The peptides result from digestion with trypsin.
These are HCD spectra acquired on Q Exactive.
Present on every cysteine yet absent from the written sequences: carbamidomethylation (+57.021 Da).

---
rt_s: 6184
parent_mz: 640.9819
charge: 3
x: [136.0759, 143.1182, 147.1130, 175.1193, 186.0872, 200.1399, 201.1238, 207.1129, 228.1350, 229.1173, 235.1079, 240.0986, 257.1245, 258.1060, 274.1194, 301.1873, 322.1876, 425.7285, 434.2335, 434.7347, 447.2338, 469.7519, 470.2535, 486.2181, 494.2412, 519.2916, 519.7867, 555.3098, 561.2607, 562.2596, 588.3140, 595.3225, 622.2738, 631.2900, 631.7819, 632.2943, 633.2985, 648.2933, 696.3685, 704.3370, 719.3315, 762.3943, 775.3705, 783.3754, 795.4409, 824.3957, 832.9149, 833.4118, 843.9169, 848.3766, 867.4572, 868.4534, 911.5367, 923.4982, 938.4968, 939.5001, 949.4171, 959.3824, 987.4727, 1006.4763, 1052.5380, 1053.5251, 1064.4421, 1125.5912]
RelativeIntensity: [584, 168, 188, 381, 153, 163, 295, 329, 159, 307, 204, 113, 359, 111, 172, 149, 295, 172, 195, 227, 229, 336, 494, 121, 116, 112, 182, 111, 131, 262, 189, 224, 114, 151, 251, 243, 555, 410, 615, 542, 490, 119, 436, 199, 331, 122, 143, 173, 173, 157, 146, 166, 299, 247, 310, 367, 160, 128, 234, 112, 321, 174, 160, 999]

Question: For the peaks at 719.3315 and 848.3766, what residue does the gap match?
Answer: Taking the difference yields 129.0451, in agreement with glutamate (E), residue mass 129.0426.

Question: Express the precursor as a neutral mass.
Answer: 1919.924 Da = 3 × (m/z − 1.00728).

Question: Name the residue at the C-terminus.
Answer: Arginine, i.e. R.

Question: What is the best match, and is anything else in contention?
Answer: AGQVLM[Oxidation]KLDTEASEEQR
Posterior probability: 99%

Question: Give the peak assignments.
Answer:
719.3315	y6
648.2933	y5
175.1193	y1
257.1245	b3
783.3754	y13²⁺
833.4118	y14²⁺+i
1064.4421	y9
949.4171	y8
848.3766	y7
832.9149	y14²⁺
561.2607	y4
824.3957	y14-NH3²⁺
240.0986	b3-NH3

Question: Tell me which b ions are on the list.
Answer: b3.

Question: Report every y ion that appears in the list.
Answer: y1, y4, y5, y6, y7, y8, y9, y13 and y14.

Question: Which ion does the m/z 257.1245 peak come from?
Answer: m/z 257.1245 is due to b3, that is, the first 3 residues (AGQ), charge 1+.

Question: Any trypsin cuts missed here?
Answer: Yes; the enzyme missed 1, after K7.